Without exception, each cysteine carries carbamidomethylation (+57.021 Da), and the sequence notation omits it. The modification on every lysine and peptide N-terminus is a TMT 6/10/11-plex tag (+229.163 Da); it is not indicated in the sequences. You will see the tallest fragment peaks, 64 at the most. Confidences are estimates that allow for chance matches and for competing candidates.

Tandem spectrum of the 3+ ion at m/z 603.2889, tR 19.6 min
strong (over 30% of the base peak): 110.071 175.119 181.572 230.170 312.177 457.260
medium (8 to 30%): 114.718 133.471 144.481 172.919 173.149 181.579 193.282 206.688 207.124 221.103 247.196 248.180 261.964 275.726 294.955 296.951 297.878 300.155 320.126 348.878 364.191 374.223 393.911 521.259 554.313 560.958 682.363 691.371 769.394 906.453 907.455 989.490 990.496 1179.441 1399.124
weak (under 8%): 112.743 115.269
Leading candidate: SGM[Oxidation]PHM[Oxidation]HSQLEHR
Certainty: 99%
Modified residues: oxidation on M3 and oxidation on M6; Elemental formula: C71[13C]4H119N24[15N]O23S2; Calculated monoisotopic mass: 1806.8457 Da; Error: -0.4 ppm; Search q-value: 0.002; Protein: Eukaryotic translation initiation factor 4E transporter (Eif4enif1, Q9EST3); Protein positions: 930-942; Protein's organism: Mus musculus; Observed mass: 1806.845 Da
Matched peaks: imm H = 110.071, y1 = 175.119, whole tag = 230.170, y2 = 312.177, b2 = 374.223, b3-CH4SO = 457.260, b3 = 521.259, b4-CH4SO = 554.313, y5 = 682.363, b5-CH4SO = 691.371, y6 = 769.394, y7 = 906.453, y8-CH4SO = 989.490

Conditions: Sample organism: Mus musculus. Sample details: strain: C57BL/6J background; material: hippocampus; time: postnatal day 20; extract: total proteome (phospho-enrichment flow-through), high-pH reversed-phase fraction; tmt mix: 5 control and 5 Ndr1/2 double knockout hippocampi; fraction: high-pH fraction 4. Digestion protease: trypsin. The fragmentation method was HCD, and the measurements were made on Orbitrap Eclipse.